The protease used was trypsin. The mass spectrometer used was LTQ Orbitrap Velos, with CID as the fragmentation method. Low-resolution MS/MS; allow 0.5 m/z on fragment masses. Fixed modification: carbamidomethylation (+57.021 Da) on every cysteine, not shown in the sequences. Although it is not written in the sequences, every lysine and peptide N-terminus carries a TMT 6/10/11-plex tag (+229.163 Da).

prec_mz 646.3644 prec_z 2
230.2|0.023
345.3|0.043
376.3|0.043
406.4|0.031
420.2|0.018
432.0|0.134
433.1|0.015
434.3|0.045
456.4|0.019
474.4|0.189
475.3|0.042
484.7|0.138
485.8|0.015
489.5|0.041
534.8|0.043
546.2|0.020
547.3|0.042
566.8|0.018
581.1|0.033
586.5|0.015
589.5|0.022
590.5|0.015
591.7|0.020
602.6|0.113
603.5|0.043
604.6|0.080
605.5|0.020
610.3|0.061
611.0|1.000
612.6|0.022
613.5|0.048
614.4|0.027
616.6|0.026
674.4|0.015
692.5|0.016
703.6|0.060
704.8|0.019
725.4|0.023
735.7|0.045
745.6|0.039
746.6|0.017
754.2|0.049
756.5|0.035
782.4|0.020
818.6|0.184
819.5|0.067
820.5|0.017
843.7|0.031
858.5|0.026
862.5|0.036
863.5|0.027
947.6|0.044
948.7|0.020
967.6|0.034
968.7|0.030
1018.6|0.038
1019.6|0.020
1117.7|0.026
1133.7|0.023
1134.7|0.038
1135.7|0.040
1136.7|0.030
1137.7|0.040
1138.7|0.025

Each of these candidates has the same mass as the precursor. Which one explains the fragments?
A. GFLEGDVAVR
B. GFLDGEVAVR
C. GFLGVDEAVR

C, that is, GFLGVDEAVR. Matched b and y ions per candidate: 9 for A, 8 for B and 13 for C.

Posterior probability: 99%
Fragment matches: 345.3 (y3); 406.4 (a2); 434.3 (b2); 474.4 (y4); 475.3 (y4 13C); 547.3 (b3); 589.5 (y5); 604.6 (b4); 605.5 (b4 13C); 703.6 (b5); 745.6 (y7); 746.6 (y7 13C); 818.6 (b6); 819.5 (b6 13C); 858.5 (y8); 947.6 (b7); 948.7 (b7 13C); 1018.6 (b8); 1019.6 (b8 13C); 1117.7 (b9)